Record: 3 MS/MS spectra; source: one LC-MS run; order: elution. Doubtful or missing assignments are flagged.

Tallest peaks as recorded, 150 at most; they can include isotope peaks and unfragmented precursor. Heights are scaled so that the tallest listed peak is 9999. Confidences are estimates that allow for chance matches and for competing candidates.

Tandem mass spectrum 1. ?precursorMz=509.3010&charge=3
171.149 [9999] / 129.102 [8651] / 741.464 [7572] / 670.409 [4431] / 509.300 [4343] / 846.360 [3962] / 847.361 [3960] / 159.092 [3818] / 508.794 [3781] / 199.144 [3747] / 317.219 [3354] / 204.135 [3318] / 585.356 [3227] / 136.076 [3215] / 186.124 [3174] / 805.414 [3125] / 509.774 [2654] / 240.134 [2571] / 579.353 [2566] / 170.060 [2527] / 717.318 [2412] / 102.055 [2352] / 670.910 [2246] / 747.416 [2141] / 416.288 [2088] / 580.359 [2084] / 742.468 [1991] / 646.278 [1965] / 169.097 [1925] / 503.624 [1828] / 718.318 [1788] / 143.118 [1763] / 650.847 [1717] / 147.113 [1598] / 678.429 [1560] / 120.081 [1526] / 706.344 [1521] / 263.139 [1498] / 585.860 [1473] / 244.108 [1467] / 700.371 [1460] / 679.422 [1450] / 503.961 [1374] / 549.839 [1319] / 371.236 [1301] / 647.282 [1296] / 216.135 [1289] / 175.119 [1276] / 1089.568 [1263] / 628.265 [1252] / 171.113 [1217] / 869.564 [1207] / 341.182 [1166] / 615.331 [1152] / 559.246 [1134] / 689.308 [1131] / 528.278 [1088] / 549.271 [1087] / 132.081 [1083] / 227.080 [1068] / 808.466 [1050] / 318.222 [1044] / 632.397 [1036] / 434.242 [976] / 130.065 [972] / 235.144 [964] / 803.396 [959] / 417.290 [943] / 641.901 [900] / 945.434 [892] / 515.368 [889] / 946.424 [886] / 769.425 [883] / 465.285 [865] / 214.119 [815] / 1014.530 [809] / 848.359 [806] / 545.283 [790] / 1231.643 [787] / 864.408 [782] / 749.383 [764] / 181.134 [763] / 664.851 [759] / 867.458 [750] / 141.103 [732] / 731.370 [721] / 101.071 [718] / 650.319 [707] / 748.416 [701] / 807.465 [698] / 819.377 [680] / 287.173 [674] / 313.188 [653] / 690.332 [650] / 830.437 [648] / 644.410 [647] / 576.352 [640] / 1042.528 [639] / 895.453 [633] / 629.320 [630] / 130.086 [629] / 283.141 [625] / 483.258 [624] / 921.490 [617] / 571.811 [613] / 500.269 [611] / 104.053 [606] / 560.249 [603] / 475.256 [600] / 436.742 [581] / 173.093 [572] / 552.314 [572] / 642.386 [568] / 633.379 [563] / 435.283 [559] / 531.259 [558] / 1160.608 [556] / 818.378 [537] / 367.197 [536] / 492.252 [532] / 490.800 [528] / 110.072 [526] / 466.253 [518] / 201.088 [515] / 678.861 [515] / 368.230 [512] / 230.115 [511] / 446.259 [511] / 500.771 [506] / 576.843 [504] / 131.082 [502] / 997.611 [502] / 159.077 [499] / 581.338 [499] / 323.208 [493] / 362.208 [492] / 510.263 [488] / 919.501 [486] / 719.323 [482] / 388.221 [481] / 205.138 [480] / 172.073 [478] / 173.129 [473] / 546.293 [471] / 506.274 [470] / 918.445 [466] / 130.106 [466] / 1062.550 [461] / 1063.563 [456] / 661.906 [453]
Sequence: WGIATQKPELVKR [99%]
Precursor mass error: +2.3 ppm
Share of listed intensity explained: 24%
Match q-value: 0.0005
Peak annotations:
* 741.464 = y6
* 670.409 = y12^2
* 509.300 = parent^3
* 159.092 = imm. W
* 585.356 = y10^2
* 102.055 = imm. E
* 670.910 = y12^2 13C
* 742.468 = y6 13C
* 503.624 = parent-NH3^3
* 585.860 = y10^2 13C
* 244.108 = b2
* 503.961 = parent-NH3^3 13C
* 549.839 = y9^2
* 371.236 = y6^2
* 175.119 = y1
* 869.564 = y7
* 641.901 = y11^2
* 515.368 = y4
* 101.071 = imm. Q
* 644.410 = y5
* 576.352 = y10-H2O^2
* 483.258 = internal QKPE
* 633.379 = y11-NH3^2
* 435.283 = y7^2
* 490.800 = y8-NH3^2
* 576.843 = y10-NH3^2
* 997.611 = y8
* 506.274 = b9^2

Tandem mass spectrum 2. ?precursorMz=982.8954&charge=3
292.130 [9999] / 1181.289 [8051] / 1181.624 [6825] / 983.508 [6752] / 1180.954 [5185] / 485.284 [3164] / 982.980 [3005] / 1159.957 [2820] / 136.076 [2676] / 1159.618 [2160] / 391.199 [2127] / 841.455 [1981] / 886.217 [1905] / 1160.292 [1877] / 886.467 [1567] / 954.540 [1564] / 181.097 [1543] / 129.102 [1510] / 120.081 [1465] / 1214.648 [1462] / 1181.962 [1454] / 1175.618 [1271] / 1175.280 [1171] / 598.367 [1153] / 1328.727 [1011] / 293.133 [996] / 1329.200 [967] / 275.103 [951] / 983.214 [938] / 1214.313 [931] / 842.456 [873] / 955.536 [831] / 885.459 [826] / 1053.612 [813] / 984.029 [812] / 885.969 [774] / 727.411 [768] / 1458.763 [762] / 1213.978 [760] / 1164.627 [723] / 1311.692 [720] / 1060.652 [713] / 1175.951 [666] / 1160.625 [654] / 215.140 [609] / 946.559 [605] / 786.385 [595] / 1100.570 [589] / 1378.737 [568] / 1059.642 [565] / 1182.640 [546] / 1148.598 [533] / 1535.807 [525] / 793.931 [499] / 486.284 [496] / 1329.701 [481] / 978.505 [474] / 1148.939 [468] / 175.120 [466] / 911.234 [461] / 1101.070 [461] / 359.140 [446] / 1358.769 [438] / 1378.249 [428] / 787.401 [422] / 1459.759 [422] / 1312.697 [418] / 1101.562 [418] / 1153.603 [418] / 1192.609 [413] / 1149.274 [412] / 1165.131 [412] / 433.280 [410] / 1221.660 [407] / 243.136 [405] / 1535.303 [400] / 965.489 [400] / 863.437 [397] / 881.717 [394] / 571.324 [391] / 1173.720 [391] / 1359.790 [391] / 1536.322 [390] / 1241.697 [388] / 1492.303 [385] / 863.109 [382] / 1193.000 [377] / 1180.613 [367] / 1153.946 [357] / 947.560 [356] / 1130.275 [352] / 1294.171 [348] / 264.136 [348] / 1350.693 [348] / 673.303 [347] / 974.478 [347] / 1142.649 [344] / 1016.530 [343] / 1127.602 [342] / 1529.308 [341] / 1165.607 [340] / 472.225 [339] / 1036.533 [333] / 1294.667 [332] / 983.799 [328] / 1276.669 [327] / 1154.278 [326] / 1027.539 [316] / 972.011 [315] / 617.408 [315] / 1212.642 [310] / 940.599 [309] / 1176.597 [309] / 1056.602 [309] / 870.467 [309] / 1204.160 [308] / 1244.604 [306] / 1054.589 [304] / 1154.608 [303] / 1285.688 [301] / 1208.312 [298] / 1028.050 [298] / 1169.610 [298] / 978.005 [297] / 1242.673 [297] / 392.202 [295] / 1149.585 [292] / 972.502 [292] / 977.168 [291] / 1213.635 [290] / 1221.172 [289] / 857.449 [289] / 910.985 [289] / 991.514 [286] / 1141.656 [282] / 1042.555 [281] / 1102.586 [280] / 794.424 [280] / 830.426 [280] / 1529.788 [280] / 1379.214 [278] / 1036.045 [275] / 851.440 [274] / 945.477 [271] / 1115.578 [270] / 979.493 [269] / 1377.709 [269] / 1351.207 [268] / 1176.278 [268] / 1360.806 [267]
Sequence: EILGKTLAISDVFEAGEIIDTLAITKGK isolated at M+1 [55%]
Peak annotations:
* 129.102 = y1-H2O
* 120.081 = imm. F
* 1060.652 = y10 13C
* 215.140 = a2
* 946.559 = y9
* 1059.642 = y10
* 1358.769 = y13
* 433.280 = y4
* 243.136 = b2
* 571.324 = b11^2
* 947.560 = y9 13C
* 1142.649 = b11 13C
* 617.408 = y6
* 1141.656 = b11

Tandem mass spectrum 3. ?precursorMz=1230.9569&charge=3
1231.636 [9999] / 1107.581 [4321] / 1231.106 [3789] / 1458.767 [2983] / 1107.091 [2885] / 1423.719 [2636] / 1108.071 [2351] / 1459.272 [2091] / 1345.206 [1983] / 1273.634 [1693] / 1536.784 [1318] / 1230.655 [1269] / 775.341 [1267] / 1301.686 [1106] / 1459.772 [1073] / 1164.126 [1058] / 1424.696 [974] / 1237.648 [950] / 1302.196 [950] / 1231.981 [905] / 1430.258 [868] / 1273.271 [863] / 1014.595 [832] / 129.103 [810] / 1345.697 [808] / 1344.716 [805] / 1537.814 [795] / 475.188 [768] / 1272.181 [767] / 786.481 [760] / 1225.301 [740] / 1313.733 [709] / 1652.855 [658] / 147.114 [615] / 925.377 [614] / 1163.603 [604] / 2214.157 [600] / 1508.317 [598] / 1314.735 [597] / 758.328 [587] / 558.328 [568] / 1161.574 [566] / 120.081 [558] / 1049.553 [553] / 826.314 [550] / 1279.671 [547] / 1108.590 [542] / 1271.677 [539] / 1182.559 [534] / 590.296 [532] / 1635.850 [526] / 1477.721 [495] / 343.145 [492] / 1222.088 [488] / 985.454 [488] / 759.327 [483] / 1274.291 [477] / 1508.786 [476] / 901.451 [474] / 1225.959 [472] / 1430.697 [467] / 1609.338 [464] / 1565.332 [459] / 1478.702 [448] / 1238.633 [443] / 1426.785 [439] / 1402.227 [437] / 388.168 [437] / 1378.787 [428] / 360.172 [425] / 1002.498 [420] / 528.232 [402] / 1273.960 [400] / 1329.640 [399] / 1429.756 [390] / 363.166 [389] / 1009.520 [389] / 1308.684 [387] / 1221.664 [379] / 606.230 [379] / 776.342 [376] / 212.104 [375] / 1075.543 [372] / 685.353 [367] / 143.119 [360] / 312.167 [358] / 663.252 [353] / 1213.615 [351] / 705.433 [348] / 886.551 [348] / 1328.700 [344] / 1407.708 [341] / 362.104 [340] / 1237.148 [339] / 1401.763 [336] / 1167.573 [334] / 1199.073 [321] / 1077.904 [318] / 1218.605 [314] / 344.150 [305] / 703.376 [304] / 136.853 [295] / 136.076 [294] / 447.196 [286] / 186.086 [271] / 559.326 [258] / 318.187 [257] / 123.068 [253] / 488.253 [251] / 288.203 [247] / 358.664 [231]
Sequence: no peptide assigned

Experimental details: Organisms in this study: Nitratidesulfovibrio vulgaris str. Hildenborough and Methanococcus maripaludis S2. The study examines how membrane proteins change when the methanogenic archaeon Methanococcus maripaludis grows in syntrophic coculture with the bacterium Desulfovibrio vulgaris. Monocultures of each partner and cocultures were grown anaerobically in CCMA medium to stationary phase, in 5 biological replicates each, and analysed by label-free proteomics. Conditions of this sample: treatment: monoculture; material: whole cells; medium: CCMA medium, anaerobic, 37 °C; time: stationary phase. The peptides come from proteins digested with trypsin. The instrument in this experiment was Orbitrap Exploris 480; ions were fragmented by HCD.